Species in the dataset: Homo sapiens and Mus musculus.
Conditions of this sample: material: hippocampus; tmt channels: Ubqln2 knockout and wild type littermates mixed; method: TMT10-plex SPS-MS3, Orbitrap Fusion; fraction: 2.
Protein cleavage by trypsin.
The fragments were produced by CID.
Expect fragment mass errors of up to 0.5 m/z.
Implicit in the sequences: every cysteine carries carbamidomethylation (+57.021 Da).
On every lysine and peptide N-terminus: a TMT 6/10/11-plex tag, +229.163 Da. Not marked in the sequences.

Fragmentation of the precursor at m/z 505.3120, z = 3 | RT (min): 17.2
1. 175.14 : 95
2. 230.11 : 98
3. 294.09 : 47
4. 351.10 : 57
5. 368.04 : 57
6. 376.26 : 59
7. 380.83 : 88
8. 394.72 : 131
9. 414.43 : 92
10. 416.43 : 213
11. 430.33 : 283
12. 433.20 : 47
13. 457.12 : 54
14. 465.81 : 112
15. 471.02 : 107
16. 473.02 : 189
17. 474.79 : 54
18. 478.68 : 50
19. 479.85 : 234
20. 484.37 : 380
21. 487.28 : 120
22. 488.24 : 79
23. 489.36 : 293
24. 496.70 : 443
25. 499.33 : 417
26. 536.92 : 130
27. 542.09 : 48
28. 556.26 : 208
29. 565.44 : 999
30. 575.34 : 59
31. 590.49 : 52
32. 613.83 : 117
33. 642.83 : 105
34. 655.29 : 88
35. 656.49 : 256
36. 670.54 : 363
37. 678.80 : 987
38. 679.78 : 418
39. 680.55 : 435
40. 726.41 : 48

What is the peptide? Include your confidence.
1. KGGSAVGGGPLR (confidence 99%)

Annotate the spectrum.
[(175.14, "y(1)"), (394.72, "b(4)++"), (430.33, "b(5)++"), (471.02, "b(6)-H2O++"), (479.85, "b(6)++"), (499.33, "y(5)"), (536.92, "b(8)++"), (556.26, "y(6)"), (565.44, "b(9)++"), (613.83, "b(10)++"), (655.29, "y(7)"), (670.54, "b(11)++"), (726.41, "y(8)")]

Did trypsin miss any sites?
1: after K1.